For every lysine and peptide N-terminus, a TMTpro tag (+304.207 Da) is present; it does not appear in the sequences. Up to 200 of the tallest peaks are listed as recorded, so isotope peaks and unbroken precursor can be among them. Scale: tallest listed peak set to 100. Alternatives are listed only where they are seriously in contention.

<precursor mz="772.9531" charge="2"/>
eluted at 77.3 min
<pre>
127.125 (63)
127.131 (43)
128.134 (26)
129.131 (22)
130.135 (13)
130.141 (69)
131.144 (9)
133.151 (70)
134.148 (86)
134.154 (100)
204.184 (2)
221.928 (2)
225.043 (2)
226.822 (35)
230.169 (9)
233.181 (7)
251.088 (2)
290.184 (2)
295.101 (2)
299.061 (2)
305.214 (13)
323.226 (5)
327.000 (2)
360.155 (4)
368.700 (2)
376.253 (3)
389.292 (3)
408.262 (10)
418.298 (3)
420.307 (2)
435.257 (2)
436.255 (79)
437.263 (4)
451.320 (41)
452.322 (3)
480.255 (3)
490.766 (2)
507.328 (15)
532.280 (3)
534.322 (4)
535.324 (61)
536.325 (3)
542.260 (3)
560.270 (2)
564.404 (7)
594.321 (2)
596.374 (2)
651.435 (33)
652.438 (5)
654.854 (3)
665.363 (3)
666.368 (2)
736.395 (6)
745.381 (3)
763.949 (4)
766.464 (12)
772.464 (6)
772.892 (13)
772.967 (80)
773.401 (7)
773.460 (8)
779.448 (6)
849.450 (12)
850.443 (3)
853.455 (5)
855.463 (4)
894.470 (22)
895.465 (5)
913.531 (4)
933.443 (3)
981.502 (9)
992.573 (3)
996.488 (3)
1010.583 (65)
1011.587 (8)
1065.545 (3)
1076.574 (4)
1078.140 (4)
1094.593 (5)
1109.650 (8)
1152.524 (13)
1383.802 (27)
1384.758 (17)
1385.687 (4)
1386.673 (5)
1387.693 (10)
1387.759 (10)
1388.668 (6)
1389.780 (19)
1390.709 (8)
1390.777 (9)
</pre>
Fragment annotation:
- y1, 451.320
- y2, 564.404
- y3, 651.435
- y4, 766.464
- y5, 913.531
- y6, 1010.583
- y7, 1109.650
- b1, 436.255
- b2, 535.324
- b4, 779.448
- b5, 894.470
- b6, 981.502
- b7, 1094.593
- y6-18, 992.573
- b7-18, 1076.574
- a1, 408.262
- a2, 507.328
- parent-18^2+, 763.949
- internal PFD, 360.155
- internal PFDSI, 560.270
- whole tag, 305.214
- reporter, 127.125
- reporter, 127.131
- reporter, 128.134
- reporter, 129.131
- reporter, 130.135
- reporter, 130.141
- reporter, 131.144
- reporter, 133.151
- reporter, 134.148
- reporter, 134.154
- b1 13C, 437.263
- y1 13C, 452.322
- b2 13C, 536.325
- y3 13C, 652.438
- y6 13C, 1011.587
Putative peptide: MVPFDSIK
ID confidence: confident
Chemical formula: C59[13C]14H119N11[15N]4O18S; Matched intensity: 69%; Cleavages seen: 7 of 7; Measured neutral mass: 1543.892 Da; Residues the ladder does not order: none

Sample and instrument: The protease here was trypsin. The experiment used Orbitrap Fusion Lumos as its mass spectrometer.